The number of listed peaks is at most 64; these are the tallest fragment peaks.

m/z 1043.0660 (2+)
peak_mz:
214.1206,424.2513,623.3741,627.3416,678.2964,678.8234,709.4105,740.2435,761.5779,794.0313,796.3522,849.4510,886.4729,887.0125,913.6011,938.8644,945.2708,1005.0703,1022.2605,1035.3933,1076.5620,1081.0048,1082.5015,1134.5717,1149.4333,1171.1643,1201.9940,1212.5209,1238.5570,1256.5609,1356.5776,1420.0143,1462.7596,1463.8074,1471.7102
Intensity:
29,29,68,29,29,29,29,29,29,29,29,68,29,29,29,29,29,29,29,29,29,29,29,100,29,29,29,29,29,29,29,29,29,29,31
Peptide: ALEPIVNTIGEVFEIPTSR
Confidence: uncertain, 60%
What each peak is:
mz,ion
849.4510,y7+
1134.5717,y10+ +GEV
1462.7596,y13+ +NTI
886.4729,y16++ +PIV
623.3741,b6+
424.2513,internal PIVN

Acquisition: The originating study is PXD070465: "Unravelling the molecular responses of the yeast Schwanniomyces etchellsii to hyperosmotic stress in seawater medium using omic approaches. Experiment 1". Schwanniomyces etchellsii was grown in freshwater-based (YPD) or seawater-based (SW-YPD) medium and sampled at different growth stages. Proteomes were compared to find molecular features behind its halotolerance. Experimental condition: organism: Schwanniomyces etchellsii; strain: CECT 11406; material: yeast cells. The enzyme used for digestion was trypsin. Measured on TripleTOF 6600+.